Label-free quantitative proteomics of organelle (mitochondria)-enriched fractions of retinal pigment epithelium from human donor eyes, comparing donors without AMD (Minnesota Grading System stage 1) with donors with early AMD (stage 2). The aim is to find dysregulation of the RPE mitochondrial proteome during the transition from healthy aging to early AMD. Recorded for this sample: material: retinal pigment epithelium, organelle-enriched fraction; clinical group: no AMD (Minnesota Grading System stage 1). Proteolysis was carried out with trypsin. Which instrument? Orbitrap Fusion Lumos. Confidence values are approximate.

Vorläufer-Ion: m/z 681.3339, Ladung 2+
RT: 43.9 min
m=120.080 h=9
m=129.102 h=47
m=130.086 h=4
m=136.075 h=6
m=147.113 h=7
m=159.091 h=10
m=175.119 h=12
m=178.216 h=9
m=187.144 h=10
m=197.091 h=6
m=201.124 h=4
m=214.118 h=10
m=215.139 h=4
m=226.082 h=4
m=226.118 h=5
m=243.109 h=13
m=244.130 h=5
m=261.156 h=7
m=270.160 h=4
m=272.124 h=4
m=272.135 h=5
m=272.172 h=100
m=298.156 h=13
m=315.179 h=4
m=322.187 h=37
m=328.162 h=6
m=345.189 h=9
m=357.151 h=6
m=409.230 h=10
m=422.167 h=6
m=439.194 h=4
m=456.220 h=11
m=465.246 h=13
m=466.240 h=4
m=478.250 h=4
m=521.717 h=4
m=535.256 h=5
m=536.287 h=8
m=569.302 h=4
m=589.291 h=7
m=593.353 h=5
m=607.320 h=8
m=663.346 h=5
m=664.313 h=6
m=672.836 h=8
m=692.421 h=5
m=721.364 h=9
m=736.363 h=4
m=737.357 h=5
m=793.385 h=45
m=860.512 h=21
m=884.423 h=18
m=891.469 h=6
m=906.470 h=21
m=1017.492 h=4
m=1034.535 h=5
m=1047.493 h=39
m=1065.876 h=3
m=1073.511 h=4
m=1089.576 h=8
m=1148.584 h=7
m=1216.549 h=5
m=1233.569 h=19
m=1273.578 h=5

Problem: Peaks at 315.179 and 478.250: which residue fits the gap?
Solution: A gap of 163.071 fits tyrosine (Y), residue mass 163.063.

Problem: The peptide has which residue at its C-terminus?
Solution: Lysine (K)

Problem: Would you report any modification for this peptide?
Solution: Modifications to report: none.

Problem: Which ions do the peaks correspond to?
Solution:
| m/z | ion |
|---|---|
| 120.08 | F immonium |
| 129.10 | y1-H2O+ |
| 130.09 | y1-NH3+ |
| 136.08 | Y immonium |
| 147.11 | y1+ |
| 159.09 | W immonium |
| 244.13 | y2-NH3+ |
| 261.16 | y2+ |
| 298.16 | b2-NH3+ |
| 315.18 | b2+ |
| 465.25 | y4+ |
| 478.25 | b3+ |
| 536.29 | y5+ |
| 607.32 | y6+ |
| 721.36 | y7+ |
| 884.42 | y8+ |
| 1047.49 | y9+ |
| 1216.55 | y10-NH3+ |
| 1233.57 | y10+ |

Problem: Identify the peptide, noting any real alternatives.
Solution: {"KWYYNAAGFNK": "confident, 99%"}

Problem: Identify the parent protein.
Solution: Cytochrome b-c1 complex subunit 7 (UQCRB, P14927), residues 19 to 29.

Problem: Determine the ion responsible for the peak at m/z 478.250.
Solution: That's b3+ at m/z 478.250, in other words the first 3 residues (KWY), charge 1+.